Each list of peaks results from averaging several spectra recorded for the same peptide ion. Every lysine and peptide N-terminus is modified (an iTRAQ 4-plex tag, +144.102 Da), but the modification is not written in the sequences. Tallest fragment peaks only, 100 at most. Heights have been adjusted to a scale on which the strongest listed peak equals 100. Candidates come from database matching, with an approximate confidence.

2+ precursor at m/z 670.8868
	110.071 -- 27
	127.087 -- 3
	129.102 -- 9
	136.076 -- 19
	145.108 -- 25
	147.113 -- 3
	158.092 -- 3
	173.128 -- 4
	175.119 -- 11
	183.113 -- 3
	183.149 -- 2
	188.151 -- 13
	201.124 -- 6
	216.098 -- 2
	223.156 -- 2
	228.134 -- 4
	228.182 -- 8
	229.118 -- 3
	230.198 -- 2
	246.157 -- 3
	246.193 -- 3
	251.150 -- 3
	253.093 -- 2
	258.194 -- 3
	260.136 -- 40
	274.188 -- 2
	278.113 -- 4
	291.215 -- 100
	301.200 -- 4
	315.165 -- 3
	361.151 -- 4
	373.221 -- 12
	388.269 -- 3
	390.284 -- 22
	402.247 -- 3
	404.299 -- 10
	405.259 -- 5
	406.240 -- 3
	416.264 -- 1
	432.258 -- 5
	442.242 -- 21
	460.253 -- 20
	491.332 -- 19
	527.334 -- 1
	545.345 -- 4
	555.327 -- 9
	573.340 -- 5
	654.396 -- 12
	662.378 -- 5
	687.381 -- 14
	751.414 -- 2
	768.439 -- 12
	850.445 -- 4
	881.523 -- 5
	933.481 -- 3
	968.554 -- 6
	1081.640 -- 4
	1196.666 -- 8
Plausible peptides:
1. DLSLNYTVK (near certain, 99%)
Molecular formula: C55[13C]6H101N13[15N]2O18; Calculated monoisotopic mass: 1339.7591 Da; Stretches of unproven order: none
Ion assignments:
  291.215 y1
  390.284 y2
  491.332 y3
  654.396 y4
  768.439 y5
  881.523 y6
  968.554 y7
  1081.640 y8
  260.136 b1
  373.221 b2
  460.253 b3
  573.340 b4
  687.381 b5
  850.445 b6
  274.188 y1-NH3
  751.414 y5-NH3
  442.242 b3-H2O
  555.327 b4-H2O
  933.481 b7-H2O
  432.258 a3
  545.345 a4
  662.378 precursor-NH3 2+
  173.128 internal-LS-CO
  183.113 internal-LS-H2O
  201.124 internal-LS
  228.134 internal-LN
  278.113 internal-NY
  315.165 internal-SLN
  136.076 imm Y
  145.108 intact tag

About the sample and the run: The biological source of the sample is Plasmodium falciparum. The experiment used HCD for fragmentation.